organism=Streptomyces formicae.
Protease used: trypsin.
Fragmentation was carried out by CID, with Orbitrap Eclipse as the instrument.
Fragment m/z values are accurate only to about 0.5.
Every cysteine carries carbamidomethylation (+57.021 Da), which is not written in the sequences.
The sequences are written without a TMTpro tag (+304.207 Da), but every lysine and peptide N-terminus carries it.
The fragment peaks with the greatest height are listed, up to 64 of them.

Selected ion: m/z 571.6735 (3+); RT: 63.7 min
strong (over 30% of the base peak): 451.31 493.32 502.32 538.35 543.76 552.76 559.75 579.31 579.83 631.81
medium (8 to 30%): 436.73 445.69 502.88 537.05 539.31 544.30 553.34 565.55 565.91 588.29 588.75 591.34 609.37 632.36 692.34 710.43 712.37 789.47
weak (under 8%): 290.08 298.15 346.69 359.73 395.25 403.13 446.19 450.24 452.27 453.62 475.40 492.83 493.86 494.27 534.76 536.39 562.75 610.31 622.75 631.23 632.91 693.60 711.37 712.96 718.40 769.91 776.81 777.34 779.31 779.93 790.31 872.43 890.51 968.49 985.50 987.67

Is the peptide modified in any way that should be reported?
Modifications to report: none.

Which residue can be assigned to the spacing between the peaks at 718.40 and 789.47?
The difference is 71.07, which corresponds to alanine (A), residue mass 71.04.

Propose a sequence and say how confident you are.
ANEVATLTASK - 99%

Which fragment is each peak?
451.31 -> y1, 538.35 -> y2, 609.37 -> y3, 710.43 -> y4, 718.40 -> b4, 789.47 -> b5, 395.25 -> b5++, 890.51 -> b6, 445.69 -> b6++, 502.32 -> b7++, 552.76 -> b8++, 588.29 -> b9++, 631.81 -> b10++, 692.34 -> y4-H2O, 872.43 -> b6-H2O, 436.73 -> b6-H2O++, 493.32 -> b7-H2O++, 543.76 -> b8-H2O++, 579.31 -> b9-H2O++, 591.34 -> a3 or y3-H2O, 565.91 -> precursor-H2O+++, 452.27 -> y1 iso1, 539.31 -> y2 iso1, 610.31 -> y3 iso1, 711.37 -> y4 iso1, 790.31 -> b5 iso1